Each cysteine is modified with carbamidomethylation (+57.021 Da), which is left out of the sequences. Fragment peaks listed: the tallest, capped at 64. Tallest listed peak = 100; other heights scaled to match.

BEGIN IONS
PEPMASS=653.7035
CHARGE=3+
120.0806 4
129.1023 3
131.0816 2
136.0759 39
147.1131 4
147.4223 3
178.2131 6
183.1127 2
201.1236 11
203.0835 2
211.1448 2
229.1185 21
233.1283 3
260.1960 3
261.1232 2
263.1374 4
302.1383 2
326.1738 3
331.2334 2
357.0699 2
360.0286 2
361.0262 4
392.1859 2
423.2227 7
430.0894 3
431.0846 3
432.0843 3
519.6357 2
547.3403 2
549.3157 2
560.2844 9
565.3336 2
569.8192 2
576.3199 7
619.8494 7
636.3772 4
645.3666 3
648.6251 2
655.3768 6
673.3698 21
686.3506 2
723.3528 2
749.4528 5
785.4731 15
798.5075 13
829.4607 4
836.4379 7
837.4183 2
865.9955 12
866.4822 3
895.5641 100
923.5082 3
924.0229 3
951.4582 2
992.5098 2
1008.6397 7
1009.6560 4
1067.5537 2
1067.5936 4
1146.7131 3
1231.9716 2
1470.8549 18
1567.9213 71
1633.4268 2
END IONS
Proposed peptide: IDYPPVEHLPPSLVAALK
ID confidence: 99%
Alternative assignments: -
Theoretical neutral mass: 1958.0877 Da
Precursor mass error: +0.5 ppm
Observed mass: 1958.089 Da
Assignments: 129.10 [y1-H2O] | 136.08 [imm. Y] | 147.11 [y1] | 201.12 [a2] | 211.14 [int. LP] | 229.12 [b2] | 233.13 [int. YP-CO] | 260.20 [y2] | 261.12 [int. YP] | 326.17 [int. PVE] | 331.23 [y3] | 392.19 [b3] | 423.22 [int. PPVE] | 560.28 [int. PPVEH] | 565.33 [int. PPSLVA] | 673.37 [int. PPVEHL] | 798.51 [y8] | 866.00 [y16(2+)] | 895.56 [y9] | 923.51 [y17(2+)] | 951.46 [b8] | 1008.64 [y10] | 1470.85 [y14] | 1567.92 [y15]

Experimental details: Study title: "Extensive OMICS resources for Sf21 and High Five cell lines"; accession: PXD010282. Species in the dataset: Spodoptera frugiperda and Trichoplusia ni. The sample: strain: High Five; material: cells; extract: tryptic peptides, high pH reversed-phase prefractionated; method: MaxQuant Andromeda peak list, HCD FTMS. The enzyme used for digestion was trypsin. Processing: isotope clusters collapsed and converted to charge 1; other peaks left as measured.